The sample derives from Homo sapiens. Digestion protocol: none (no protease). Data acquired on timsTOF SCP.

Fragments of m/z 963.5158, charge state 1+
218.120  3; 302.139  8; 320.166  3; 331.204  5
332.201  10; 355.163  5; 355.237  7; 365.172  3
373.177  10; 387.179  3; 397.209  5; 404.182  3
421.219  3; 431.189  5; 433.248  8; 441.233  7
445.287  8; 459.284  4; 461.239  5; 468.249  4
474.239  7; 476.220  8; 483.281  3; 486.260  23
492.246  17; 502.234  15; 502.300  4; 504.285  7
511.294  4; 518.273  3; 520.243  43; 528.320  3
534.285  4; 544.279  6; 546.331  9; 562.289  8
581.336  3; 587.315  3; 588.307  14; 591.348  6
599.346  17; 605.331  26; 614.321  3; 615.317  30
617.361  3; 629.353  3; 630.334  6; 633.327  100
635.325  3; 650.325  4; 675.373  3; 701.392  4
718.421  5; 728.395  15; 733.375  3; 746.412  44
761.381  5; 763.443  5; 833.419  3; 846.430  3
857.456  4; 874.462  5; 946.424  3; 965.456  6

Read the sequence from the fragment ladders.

Precursor m/z 963.5158, charge 1+, neutral mass 962.509 Da.

Stepping through the y ions from the C-terminus, beginning from water plus a proton (19.018):
y2 218.120: +199.102 = possibly A + Q (order not shown)
y3 331.204: +113.084 = L/I
y5 591.348: +260.144 = possibly F + L/I (order not shown)
y7 763.443: +172.095 = possibly A + T (order not shown)
How far from the last y ion to MH+? 200.07 = possibly A + E, or C + P (order not shown)

Starting from a proton (1.007), the b series reads from the N-terminus:
b? 302.139: +301.132 = a gap, left open
b? 373.177: +71.038 = A
b? 520.243: +147.066 = F
b? 633.327: +113.084 = L/I
b? 746.412: +113.085 = L/I
b? 874.462: +128.050 = Q
Last b ion to MH+ minus water: 71.04 = A

The complement of y 763.443 lies 101.06 from b 302.139: T

So far the sequence reads [200.07 Da]TAFLLQA, with masses in place of the unread parts. Read L as L or I.

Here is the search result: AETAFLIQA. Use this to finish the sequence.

200.07 = AE (calculated 200.080)
The whole peptide comes to 962.507 Da, against 962.509 measured.

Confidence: very high
Annotated peaks: 218.120 = y2, 302.139 = b3, 320.166 = internal TAF, 331.204 = y3, 332.201 = internal AFL, 355.163 = b4-H2O, 355.237 = internal LIQ, 373.177 = b4, 433.248 = internal TAFL, 445.287 = internal AFLI, 492.246 = a5, 502.234 = b5-H2O, 502.300 = internal FLIQ, 520.243 = b5, 591.348 = y5, 605.331 = a6, 615.317 = b6-H2O, 633.327 = b6, 718.421 = a7, 728.395 = b7-H2O, 746.412 = b7, 763.443 = y7, 857.456 = b8-NH3, 874.462 = b8